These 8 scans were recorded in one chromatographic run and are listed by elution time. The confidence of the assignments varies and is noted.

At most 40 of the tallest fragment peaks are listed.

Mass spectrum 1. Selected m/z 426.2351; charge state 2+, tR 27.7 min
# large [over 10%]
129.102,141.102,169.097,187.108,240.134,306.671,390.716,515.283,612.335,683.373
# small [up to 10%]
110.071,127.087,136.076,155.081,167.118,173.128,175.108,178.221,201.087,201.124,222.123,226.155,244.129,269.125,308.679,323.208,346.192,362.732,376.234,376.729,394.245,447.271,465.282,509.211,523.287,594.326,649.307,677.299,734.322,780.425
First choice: APAPPKAEA
Match probability: 90%
What each peak is: 612.335: y(6), 169.097: b(2), 141.102: a(2), 306.671: y(6)++, 683.373: y(7), 515.283: y(5), 390.716: y(8)++, 240.134: b(3), 226.155: int(PK), 594.326: y(6)-H2O, 323.208: int(PPK), 394.245: int(APPK), 523.287: int(PPKAE), 201.087: y(2)-H2O, 780.425: y(8), 222.123: b(3)-H2O, 308.679: b(7)-NH3++

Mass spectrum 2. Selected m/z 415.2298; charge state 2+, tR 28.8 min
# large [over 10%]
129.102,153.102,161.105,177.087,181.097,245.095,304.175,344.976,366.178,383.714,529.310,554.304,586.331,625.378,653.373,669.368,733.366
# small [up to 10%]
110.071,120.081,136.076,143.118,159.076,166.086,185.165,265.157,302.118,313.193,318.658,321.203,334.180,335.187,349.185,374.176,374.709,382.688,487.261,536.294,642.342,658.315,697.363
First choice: AARAPSVSA
Match probability: 65%
What each peak is: 669.368: y(7)-H2O, 625.378: a(7), 177.087: y(2), 653.373: b(7), 554.304: b(6), 536.294: b(6)-H2O, 335.187: y(7)-H2O++, 159.076: y(2)-H2O

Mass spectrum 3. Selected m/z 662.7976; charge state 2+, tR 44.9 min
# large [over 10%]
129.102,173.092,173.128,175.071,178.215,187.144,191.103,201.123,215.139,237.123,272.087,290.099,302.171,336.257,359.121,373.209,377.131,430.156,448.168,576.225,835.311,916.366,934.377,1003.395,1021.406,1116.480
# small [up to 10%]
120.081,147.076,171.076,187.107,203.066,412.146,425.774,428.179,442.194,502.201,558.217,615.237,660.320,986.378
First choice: none found

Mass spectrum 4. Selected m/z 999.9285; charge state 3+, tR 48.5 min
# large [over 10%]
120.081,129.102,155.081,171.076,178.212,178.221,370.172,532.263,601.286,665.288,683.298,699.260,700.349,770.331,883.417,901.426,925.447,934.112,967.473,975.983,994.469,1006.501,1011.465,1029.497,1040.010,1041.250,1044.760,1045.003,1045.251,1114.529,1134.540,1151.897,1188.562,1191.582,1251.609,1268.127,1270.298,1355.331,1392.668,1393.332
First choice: no reliable match

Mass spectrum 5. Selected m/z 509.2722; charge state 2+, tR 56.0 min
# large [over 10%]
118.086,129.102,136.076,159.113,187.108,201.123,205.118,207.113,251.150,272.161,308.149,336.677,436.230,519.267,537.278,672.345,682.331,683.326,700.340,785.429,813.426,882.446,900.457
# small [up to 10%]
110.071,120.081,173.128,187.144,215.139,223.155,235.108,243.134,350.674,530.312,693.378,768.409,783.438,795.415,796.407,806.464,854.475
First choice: HLANTYISV
Match probability: 90%
What each peak is: 205.118: y(2), 700.340: b(6), 136.076: immonium Y, 537.278: b(5), 813.426: b(7), 682.331: b(6)-H2O, 118.086: y(1), 519.267: b(5)-H2O, 187.108: y(2)-H2O, 201.123: int(IS), 251.150: b(2), 672.345: a(6), 882.446: b(8)-H2O, 785.429: a(7), 436.230: b(4), 900.457: b(8), 173.128: int(IS-CO), 795.415: b(7)-H2O, 350.674: b(6)++, 223.155: a(2), 110.071: immonium H

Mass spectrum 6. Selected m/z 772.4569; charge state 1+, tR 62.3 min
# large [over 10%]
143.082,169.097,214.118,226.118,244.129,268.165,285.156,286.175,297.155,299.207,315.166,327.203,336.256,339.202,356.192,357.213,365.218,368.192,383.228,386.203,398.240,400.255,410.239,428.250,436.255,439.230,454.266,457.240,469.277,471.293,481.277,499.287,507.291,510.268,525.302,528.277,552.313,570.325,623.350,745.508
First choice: ATLAAAALA
Match probability: 50%
Alternative assignments: ATAAIAAAI, probability 30%; AALTAAALA, probability 10%
More than one peptide fits the precursor and some of the fragments.
What each peak is, taking the likeliest candidate: 214.118: int(AAA), 481.277: b(6)-H2O, 499.287: b(6), 552.313: b(7)-H2O, 428.250: b(5), 410.239: b(5)-H2O, 570.325: b(7), 339.202: b(4)-H2O, 285.156: int(AAAA), 357.213: b(4), 327.203: y(4)-H2O, 286.175: b(3), 471.293: a(6), 400.255: a(5)

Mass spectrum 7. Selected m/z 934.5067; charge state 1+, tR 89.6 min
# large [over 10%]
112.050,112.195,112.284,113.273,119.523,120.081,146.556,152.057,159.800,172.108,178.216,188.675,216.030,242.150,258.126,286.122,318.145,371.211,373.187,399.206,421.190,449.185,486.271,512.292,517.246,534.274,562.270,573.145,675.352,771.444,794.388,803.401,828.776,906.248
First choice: YPGMILQI
Match probability: 95%
What each peak is: 399.206: int(PGMI), 286.122: int(PGM), 534.274: a(5), 449.185: b(4), 562.270: b(5), 421.190: a(4), 675.352: b(6), 512.292: int(PGMIL), 242.150: y(2)-H2O, 318.145: b(3), 771.444: y(7), 486.271: int(MILQ)

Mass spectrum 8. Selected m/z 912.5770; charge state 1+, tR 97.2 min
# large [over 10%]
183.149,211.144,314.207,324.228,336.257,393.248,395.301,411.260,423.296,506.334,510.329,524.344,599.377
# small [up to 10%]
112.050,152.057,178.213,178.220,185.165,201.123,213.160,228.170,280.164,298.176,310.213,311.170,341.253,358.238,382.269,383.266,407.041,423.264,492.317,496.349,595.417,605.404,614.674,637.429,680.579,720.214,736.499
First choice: SLIPLLVSA
Match probability: 95%
What each peak is: 324.228: int(LIP), 423.296: int(PLLV), 506.334: b(5)-H2O, 599.377: y(6), 411.260: b(4), 393.248: b(4)-H2O, 510.329: int(PLLVS), 524.344: b(5), 314.207: b(3), 201.123: b(2), 496.349: a(5), 637.429: b(6), 383.266: a(4), 736.499: b(7)

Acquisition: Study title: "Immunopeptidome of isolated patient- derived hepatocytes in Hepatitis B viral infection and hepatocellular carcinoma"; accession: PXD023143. Organism(s): Homo sapiens. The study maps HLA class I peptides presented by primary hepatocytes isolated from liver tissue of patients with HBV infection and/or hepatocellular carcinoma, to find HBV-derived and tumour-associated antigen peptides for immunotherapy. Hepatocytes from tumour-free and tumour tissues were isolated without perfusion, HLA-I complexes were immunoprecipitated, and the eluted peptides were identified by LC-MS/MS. Conditions of this sample: extract: HLA-I bound peptides (immunoprecipitation). Proteolytic digestion was not part of the sample preparation. Instrument: Orbitrap Fusion Lumos, HCD.